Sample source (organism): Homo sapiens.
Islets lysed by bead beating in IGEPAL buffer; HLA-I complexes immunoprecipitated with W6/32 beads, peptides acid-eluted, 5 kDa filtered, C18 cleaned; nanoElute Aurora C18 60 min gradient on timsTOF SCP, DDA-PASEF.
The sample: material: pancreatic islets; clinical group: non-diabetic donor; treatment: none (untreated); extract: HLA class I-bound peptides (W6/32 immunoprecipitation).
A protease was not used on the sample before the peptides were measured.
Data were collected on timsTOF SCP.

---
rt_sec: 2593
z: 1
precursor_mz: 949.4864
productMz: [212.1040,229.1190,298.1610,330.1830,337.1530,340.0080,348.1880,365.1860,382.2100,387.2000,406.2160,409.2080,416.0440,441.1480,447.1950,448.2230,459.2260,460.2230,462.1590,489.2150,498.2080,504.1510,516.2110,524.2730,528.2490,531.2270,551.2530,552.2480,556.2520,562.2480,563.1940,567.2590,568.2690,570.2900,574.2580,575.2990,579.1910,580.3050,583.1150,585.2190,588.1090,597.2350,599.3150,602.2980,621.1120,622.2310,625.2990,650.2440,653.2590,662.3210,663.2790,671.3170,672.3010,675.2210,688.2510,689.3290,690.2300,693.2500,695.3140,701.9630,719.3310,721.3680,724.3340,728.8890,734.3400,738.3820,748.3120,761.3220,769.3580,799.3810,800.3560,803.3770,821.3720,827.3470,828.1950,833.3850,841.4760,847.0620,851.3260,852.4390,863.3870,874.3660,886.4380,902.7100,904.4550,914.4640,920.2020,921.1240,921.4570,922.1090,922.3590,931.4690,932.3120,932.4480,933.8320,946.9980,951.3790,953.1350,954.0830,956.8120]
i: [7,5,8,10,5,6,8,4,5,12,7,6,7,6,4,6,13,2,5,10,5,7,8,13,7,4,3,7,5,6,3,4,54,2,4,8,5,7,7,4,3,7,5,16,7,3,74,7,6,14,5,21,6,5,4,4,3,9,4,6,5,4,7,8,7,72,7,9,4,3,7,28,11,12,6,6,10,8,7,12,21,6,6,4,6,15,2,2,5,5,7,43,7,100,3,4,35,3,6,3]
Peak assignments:
y3	348.1880
y5	568.2690
y6	625.2990
y7	738.3820
y8	852.4390
b2	212.1040
b4	382.2100
b6	602.2980
b7	689.3290
b8	803.3770
y3-H2O	330.1830
y4-H2O	387.2000
y5-NH3	551.2530
b4-NH3	365.1860
b5-NH3	528.2490
b7-H2O	671.3170
b7-NH3	672.3010
precursor-H2O	931.4690
precursor-NH3	932.4480
int. NIGY	448.2230
Potential peptides:
- PNIGYGSNK - 99%
PTMs: none | Elemental formula: C41H64N12O14 | Monoisotopic mass: 948.4665 Da | Precursor error: +13.3 ppm | Share of listed intensity explained: 48% | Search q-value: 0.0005 | Source protein: Large ribosomal subunit protein eL32 (RPL32, P62910) | Taxon: Homo sapiens | Precursor neutral mass: 948.479 Da | Residues whose order the peaks leave open: Y5-G6